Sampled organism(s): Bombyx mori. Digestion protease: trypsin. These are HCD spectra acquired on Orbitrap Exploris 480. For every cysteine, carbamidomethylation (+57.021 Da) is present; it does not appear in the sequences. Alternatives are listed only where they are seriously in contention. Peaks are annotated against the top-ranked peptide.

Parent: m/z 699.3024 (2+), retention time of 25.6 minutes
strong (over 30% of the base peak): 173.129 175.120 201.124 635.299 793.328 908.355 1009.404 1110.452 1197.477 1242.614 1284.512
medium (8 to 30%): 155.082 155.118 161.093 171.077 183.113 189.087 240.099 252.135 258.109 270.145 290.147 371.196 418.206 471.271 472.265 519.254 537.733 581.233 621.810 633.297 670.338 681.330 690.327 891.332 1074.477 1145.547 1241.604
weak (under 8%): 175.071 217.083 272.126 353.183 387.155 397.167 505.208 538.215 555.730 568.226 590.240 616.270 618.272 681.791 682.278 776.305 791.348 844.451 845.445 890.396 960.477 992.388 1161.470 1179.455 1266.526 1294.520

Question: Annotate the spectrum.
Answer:
* 161.09 = int. ST-CO
* 171.08 = int. ST-H2O
* 173.13 = a2
* 175.07 = int. SS
* 175.12 = y1
* 183.11 = b2-H2O
* 189.09 = int. ST
* 201.12 = b2
* 217.08 = int. TD
* 270.15 = b3-H2O
* 290.15 = y2
* 371.20 = b4-H2O
* 397.17 = y6++
* 418.21 = y3
* 505.21 = y8++
* 519.25 = y4
* 555.73 = y9++
* 590.24 = y10-H2O++
* 616.27 = y5-NH3
* 633.30 = y5
* 776.31 = y6-NH3
* 793.33 = y6
* 891.33 = y7-NH3
* 908.36 = y7
* 1009.40 = y8
* 1110.45 = y9
* 1197.48 = y10
* 1284.51 = y11

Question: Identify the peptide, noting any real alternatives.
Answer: LSSTTDCNTQDR (99%)
Apparently also in the isolation window: GPPGQDNMKPAQR/2 at m/z 698.34, with b2 155.08, b3 252.14, y4 471.27, y7 844.45, y11 1241.60